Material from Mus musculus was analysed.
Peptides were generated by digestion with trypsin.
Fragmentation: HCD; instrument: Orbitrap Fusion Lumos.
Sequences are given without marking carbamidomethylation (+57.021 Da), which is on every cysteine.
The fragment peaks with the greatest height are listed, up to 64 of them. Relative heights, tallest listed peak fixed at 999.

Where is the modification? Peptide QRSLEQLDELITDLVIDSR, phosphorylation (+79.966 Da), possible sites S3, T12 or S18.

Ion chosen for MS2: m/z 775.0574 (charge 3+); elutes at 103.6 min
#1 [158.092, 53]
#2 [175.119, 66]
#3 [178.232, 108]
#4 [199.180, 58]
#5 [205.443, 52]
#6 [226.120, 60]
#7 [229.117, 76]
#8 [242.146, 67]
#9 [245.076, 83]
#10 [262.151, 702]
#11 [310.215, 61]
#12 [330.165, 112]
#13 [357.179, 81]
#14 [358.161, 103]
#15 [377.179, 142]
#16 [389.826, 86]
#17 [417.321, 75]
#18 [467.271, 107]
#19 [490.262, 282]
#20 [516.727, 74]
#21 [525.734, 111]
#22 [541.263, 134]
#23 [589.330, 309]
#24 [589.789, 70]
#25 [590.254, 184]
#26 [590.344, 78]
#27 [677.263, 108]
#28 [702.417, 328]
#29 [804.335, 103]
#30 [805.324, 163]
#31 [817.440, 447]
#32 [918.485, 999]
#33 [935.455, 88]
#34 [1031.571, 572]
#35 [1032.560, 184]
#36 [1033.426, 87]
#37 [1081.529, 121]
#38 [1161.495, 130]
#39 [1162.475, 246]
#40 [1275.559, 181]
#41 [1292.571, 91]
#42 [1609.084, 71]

S3 fits b_9^2+ at 590.254, y_8 at 918.485 and y_9 at 1031.571; the alternative, T12, fails to. On the basis of y_2 at 262.151, y_8 at 918.485 and y_9 at 1031.571, the site that fits is S3, not S18. QRS[+79.9663]LEQLDELITDLVIDSR, modified at S3.

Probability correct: 0.99
Annotation: 158.092 = y_1-NH3 | 175.119 = y_1 | 229.117 = int. LD | 245.076 = int. DE | 262.151 = y_2 | 330.165 = int. ITD | 357.179 = int. QLD | 358.161 = int. LDE | 377.179 = y_3 | 467.271 = b_4-H3PO4 | 490.262 = y_4 | 516.727 = b_8-H2O^2+ | 525.734 = b_8^2+ | 541.263 = b_9-H3PO4^2+ | 589.330 = y_5 | 590.254 = b_9^2+ | 677.263 = b_5-NH3 | 702.417 = y_6 | 804.335 = b_6-H2O | 805.324 = b_6-NH3 | 817.440 = y_7 | 918.485 = y_8 | 1031.571 = y_9 | 1033.426 = b_8-NH3 | 1081.529 = b_9-H3PO4 | 1161.495 = b_9-H2O | 1162.475 = b_9-NH3 | 1275.559 = b_10-NH3